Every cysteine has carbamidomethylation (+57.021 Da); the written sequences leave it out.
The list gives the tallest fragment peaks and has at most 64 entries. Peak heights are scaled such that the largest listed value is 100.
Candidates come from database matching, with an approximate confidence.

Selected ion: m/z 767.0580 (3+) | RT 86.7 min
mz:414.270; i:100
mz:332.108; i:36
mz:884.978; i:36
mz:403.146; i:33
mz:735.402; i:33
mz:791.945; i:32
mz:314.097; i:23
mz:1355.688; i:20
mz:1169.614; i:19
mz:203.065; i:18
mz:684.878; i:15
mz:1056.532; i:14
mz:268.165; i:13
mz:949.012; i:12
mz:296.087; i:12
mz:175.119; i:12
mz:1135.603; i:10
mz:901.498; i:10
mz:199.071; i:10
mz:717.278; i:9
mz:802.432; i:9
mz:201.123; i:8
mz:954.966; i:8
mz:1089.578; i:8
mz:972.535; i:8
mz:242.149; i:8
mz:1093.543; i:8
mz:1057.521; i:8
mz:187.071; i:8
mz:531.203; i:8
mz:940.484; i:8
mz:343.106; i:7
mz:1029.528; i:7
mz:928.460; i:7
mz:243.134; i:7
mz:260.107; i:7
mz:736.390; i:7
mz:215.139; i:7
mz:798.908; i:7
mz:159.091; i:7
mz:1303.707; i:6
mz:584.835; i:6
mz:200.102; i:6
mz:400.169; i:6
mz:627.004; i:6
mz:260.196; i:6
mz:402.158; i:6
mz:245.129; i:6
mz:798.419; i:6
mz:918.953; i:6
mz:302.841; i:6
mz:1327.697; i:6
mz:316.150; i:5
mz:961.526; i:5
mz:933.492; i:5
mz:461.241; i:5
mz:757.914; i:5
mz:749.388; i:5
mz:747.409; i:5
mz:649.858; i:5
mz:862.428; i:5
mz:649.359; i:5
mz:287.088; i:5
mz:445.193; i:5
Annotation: 159.091 (W immonium), 187.071 (DA internal), 199.071 (b2-H2O), 200.102 (AQ internal), 203.065 (SD internal), 215.139 (LT internal), 242.149 (QL internal), 260.196 (y2), 268.165 (IPG internal), 314.097 (b3-H2O), 332.108 (b3), 402.158 (SDAQ internal), 403.146 (b4), 414.270 (y4), 531.203 (b5), 584.835 (y10²⁺), 649.359 (y11²⁺), 649.858 (y11²⁺ M+1), 684.878 (y12²⁺), 717.278 (b6), 735.402 (y13²⁺), 791.945 (y14²⁺), 884.978 (y15²⁺), 940.484 (y16-NH3²⁺), 949.012 (y16²⁺)
Peptide matches:
- (ac)-SSDAQWLTAEERDQLIPGLK (firm, 99%)
Modified residues: acetylation on the N-terminus; Molecular formula: C100H159N27O35; Calculated mass: 2298.1492 Da; Precursor error: +1.3 ppm; Share of listed intensity explained: 60%; Backbone bonds with an ion: 10 of 19; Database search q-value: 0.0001; From protein: Pterin-4-alpha-carbinolamine dehydratase 2 (Pcbd2, Q9CZL5); Location: 35-54; Organism: Mus musculus; Observed mass: 2298.152 Da; Order not shown by the fragments: S1-D3, E11-I16, P17-G18, L19-K20

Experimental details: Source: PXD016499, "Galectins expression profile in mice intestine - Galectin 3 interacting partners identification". The analysed material came from Mus musculus. Sample conditions: strain: C57BL/6; material: jejunum enterocytes. Digestion protease: trypsin. Fragmentation | HCD.